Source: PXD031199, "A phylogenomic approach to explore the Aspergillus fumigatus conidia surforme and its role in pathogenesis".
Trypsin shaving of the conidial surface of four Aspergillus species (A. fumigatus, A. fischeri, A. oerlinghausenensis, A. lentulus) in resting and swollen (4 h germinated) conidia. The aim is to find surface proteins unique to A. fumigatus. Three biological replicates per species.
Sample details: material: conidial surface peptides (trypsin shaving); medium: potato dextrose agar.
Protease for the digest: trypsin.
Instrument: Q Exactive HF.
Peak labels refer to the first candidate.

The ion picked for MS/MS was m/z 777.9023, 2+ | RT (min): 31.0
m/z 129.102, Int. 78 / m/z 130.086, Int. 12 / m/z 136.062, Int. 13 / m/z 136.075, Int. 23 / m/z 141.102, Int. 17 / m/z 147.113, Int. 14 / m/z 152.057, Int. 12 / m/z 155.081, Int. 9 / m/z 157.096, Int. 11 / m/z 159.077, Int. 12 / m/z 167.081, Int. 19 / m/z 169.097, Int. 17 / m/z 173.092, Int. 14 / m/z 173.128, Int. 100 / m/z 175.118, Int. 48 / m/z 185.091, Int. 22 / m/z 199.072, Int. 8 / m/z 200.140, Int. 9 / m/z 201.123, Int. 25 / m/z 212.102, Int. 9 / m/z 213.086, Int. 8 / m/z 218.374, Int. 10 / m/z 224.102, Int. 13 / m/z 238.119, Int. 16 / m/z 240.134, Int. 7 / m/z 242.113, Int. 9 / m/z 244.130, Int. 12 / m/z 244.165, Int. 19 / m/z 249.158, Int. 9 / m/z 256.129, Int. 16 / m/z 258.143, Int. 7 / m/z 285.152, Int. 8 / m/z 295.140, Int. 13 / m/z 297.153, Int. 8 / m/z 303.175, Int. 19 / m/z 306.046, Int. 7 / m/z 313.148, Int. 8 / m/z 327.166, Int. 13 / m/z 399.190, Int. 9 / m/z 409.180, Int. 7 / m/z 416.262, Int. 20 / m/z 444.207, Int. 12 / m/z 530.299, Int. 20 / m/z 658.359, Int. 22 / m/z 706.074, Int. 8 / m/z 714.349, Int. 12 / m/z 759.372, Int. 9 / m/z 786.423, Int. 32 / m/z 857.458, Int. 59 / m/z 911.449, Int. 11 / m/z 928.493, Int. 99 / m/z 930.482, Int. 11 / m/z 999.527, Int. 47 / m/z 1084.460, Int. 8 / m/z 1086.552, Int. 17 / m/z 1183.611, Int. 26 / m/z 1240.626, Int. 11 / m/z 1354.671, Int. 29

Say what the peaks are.
175.12 → y1 +R
303.18 → y2 +Q
416.26 → y3 +L
530.30 → y4 +N
658.36 → y5 +Q
786.42 → y6 +Q
857.46 → y7 +A
928.49 → y8 +A
999.53 → y9 +A
1086.55 → y10 +S
1183.61 → y11 +P
1240.63 → y12 +G
1354.67 → y14 +GG
201.12 → b2 +SI
258.14 → b3 +G
911.45 → y8-NH3
240.13 → b3-H2O
297.15 → b4-H2O
173.13 → a2
155.08 → int GP
157.10 → int PS-CO
159.08 → int SA
167.08 → int PS-H2O
185.09 → int PS
212.10 → int GGP
224.10 → int GPS-H2O
238.12 → int PSA-H2O
242.11 → int GPS
256.13 → int PSA
285.15 → int IGGG
313.15 → int GPSA
327.17 → int PSAA

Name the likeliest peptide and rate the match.
  SIGGGPSAAAQQNLQR | 0.99

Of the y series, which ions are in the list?
y1, y2, y3, y4, y5, y6, y7, y8, y9, y10, y11, y12 and y14.